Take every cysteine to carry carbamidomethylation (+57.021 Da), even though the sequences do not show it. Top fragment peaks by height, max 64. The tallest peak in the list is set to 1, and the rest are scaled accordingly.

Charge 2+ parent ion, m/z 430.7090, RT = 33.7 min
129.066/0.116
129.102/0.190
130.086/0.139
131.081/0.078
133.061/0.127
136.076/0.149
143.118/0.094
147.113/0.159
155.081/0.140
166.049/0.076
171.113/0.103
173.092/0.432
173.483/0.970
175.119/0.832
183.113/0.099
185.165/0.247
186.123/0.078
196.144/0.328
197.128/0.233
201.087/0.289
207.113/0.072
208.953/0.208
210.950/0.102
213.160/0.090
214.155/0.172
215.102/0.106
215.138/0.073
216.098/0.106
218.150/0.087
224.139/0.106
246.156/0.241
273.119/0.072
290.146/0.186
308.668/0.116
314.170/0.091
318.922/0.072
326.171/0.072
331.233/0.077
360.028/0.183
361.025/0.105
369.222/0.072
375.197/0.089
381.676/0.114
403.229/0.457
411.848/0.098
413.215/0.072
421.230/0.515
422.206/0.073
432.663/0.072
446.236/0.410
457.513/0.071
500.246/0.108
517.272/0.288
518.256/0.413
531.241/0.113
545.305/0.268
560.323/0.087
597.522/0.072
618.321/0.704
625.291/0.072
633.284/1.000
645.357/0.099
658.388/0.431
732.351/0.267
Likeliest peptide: GAVDDLDR (confidence 99%)
Formula: C34H57N11O15; Error: -0.1 ppm; Intensity explained: 26%; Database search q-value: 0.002; Source protein: Serine decarboxylase (CHLRE_01g038250v5, A0A2K3E765); Location: 249-256; Species: Chlamydomonas reinhardtii; Neutral mass: 859.403 Da
Peaks accounted for:
129.066/0.116 = b2
129.102/0.190 = unknown
130.086/0.139 = unknown
131.081/0.078 = unknown
133.061/0.127 = unknown
136.076/0.149 = unknown
143.118/0.094 = unknown
147.113/0.159 = unknown
155.081/0.140 = unknown
166.049/0.076 = unknown
171.113/0.103 = unknown
173.092/0.432 = unknown
173.483/0.970 = unknown
175.119/0.832 = y1
183.113/0.099 = unknown
185.165/0.247 = unknown
186.123/0.078 = unknown
196.144/0.328 = unknown
197.128/0.233 = unknown
201.087/0.289 = unknown
207.113/0.072 = unknown
208.953/0.208 = unknown
210.950/0.102 = unknown
213.160/0.090 = unknown
214.155/0.172 = unknown
215.102/0.106 = unknown
215.138/0.073 = unknown
216.098/0.106 = unknown
218.150/0.087 = unknown
224.139/0.106 = unknown
246.156/0.241 = unknown
273.119/0.072 = y2-NH3
290.146/0.186 = y2
308.668/0.116 = unknown
314.170/0.091 = unknown
318.922/0.072 = unknown
326.171/0.072 = unknown
331.233/0.077 = unknown
360.028/0.183 = unknown
361.025/0.105 = unknown
369.222/0.072 = unknown
375.197/0.089 = unknown
381.676/0.114 = unknown
403.229/0.457 = y3
411.848/0.098 = unknown
413.215/0.072 = unknown
421.230/0.515 = unknown
422.206/0.073 = unknown
432.663/0.072 = unknown
446.236/0.410 = unknown
457.513/0.071 = unknown
500.246/0.108 = y4-H2O
517.272/0.288 = unknown
518.256/0.413 = y4
531.241/0.113 = unknown
545.305/0.268 = unknown
560.323/0.087 = unknown
597.522/0.072 = unknown
618.321/0.704 = unknown
625.291/0.072 = unknown
633.284/1.000 = y5
645.357/0.099 = unknown
658.388/0.431 = unknown
732.351/0.267 = y6

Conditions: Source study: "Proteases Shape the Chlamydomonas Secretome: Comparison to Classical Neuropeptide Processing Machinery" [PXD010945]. The biological material was derived from Chlamydomonas reinhardtii. Sample conditions: material: soluble secretome of mating gametes; extract: SDS-PAGE gel slice, tryptic digest. Protease for the digest: trypsin. Instrument: Orbitrap Fusion, HCD.